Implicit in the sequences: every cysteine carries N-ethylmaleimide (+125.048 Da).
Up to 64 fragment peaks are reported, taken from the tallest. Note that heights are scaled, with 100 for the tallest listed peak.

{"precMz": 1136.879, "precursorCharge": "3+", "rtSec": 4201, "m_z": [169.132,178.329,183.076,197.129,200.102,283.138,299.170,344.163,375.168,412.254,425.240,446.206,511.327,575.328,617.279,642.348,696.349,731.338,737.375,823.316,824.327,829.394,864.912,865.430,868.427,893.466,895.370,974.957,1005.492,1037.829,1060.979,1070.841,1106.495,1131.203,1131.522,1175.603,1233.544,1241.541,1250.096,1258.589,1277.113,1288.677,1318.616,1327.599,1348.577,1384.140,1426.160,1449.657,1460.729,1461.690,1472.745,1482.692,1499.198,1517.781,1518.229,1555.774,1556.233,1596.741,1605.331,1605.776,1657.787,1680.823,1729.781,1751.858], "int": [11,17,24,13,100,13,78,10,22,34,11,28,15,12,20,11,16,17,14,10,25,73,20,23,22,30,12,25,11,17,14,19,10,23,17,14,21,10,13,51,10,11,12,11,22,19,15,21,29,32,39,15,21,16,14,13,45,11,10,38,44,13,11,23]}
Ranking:
#1 AQVIVMNHPGQIGN[+0.9840]GYAPVLDCHTAHIACK, probability 0.98
Explained intensity: 66%
Bond coverage: 19 of 29
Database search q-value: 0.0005
Measured neutral mass: 3407.615 Da
Labelled peaks: int(PV-CO) (169.132); b2-NH3+ (183.076); int(PV) (197.129); b2+ (200.102); int(PGQ) (283.138); b3+ (299.170); y2+ (375.168); b4+ (412.254); int(PVLD) (425.240); y3+ (446.206); b5+ (511.327); y9++ (617.279); y5+ (696.349); y11++ (731.338); y13++ (829.394); y14++ (864.912); y7+ (868.427); b8+ (893.466); y16++ (974.957); y8+ (1005.492); y18++ (1060.979); precursor-NH3+++ (1131.203); b11+ (1175.603); y9+ (1233.544); y22-NH3++ (1250.096); y22++ (1258.589); b12+ (1288.677); y23-NH3++ (1318.616); y10+ (1348.577); y24++ (1384.140); y25++ (1449.657); b14+ (1460.729); y26++ (1499.198); y28-NH3++ (1596.741); y13+ (1657.787); b16+ (1680.823); b17+ (1751.858)

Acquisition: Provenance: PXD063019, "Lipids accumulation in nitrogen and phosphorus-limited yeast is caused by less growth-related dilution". The study covers Yarrowia lipolytica and Rhodotorula toruloides. Sample details: strain: IFO0880; material: cells; method: label-free data-dependent acquisition, Orbitrap Fusion Lumos. enzyme=trypsin. The data were collected using HCD fragmentation.